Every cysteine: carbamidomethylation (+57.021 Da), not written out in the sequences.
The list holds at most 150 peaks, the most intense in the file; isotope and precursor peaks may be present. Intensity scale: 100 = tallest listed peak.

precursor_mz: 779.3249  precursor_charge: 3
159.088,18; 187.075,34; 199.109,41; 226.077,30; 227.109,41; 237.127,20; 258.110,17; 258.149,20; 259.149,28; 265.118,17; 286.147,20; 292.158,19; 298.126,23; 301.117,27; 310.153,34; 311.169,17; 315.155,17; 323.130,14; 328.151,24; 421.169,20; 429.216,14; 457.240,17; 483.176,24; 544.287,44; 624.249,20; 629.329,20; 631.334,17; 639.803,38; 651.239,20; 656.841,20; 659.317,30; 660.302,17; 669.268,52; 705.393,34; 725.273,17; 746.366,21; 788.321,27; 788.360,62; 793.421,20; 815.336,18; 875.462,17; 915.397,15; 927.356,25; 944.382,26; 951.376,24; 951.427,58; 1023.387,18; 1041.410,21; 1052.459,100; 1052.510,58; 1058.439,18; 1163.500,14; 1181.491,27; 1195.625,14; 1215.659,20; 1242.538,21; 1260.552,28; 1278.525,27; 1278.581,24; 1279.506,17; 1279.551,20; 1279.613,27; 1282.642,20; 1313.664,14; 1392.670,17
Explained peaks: [(1052.459, "y8"), (788.360, "y6"), (951.427, "y7"), (669.268, "b6-18"), (544.287, "y4"), (659.317, "y5"), (1260.552, "y10-18"), (301.117, "internal GEN"), (1181.491, "y9"), (944.382, "b8"), (927.356, "b8-17"), (1278.581, "y10"), (328.151, "internal PET"), (483.176, "b5-18"), (1041.410, "b9-17"), (1058.439, "b9"), (815.336, "b7"), (258.110, "b3"), (457.240, "y3"), (1163.500, "y9-18")]
Ranked matches:
- EAGENWQENPETYEDSFYK	0.99
Mass error: -1.0 ppm; Matched intensity: 39%; Cleavages seen: 11 of 18; Species: Homo sapiens; Neutral mass: 2334.953 Da; Residues the ladder does not order: E1-G3, E4-Q7, F17-K19

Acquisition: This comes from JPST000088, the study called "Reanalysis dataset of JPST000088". The specimen is from Homo sapiens. Raw data were re-searched with three search engines and a combined score under target-decoy FDR control. Runs are repeated analyses of the same fibroblast line, with no experimental groups. The peptides come from proteins digested with trypsin. Instrument used: TripleTOF 5600.